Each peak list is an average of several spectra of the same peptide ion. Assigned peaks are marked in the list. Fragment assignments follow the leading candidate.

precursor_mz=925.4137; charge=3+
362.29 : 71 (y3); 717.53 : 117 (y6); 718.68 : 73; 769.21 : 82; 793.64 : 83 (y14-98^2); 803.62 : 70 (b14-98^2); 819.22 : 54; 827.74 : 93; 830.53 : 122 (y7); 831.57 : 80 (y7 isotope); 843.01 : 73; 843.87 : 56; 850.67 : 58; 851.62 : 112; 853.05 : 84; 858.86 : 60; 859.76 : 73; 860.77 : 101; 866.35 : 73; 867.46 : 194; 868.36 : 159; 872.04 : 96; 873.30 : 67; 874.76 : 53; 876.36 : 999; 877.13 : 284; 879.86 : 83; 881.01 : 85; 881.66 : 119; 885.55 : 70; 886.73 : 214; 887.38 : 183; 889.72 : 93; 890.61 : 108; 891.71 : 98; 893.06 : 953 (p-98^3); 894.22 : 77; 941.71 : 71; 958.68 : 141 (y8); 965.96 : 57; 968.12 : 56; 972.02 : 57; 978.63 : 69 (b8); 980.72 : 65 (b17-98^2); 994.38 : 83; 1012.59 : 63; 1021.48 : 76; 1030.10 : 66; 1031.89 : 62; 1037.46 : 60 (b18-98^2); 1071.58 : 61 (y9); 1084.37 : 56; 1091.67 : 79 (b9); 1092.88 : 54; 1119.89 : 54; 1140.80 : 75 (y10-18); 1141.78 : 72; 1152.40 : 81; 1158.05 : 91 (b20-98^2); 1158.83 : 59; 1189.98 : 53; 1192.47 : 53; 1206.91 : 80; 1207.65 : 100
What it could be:
- NKNYDNNDLDDT(ph)NSIQLNQISQK - 55%
- NKNYDNNDLDDTNS(ph)IQLNQISQK - 40%

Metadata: Derived from Plasmodium falciparum. These are CID spectra. Fragments were measured at unit resolution, so match them within 0.5 m/z.